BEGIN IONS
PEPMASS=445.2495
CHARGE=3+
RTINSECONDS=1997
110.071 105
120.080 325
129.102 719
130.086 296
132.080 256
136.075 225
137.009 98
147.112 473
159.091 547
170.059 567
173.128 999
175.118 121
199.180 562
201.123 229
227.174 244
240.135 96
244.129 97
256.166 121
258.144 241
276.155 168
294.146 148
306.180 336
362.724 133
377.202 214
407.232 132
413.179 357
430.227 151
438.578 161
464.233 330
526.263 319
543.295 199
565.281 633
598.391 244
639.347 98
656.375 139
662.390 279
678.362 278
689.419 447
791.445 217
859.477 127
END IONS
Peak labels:
  147.112 y1+ +K
  276.155 y2+ +E
  377.202 y3+ +T
  464.233 y4+ +S
  565.281 y5+ +T
  678.362 y6+ +L
  791.445 y7+ +L
  543.295 b4+
  656.375 b5+ +L
  129.102 y1-H2O+
  130.086 y1-NH3+
  258.144 y2-H2O+
  413.179 b3-NH3+
  526.263 b4-NH3+
  639.347 b5-NH3+
  159.091 imm. W
Top hit: WDKLLLTSTEK
Posterior probability: 0.99
Mods: none | Formula: C61H100N14O19 | Theoretical neutral mass: 1332.7289 Da | Precursor mass error: -1.7 ppm | Share of listed intensity explained: 46% | Taxon: Homo sapiens

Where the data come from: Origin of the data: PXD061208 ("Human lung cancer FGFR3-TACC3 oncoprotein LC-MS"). In terms of species, the sample is from Homo sapiens. Conditions of this sample: strain: A549; material: cell lysate immunoprecipitate; genotype: FGFR3 overexpression; extract: anti-FLAG immunoprecipitation. Proteins were cut into peptides with trypsin. Tandem mass spectra were obtained on Orbitrap Exploris 480 by means of HCD fragmentation.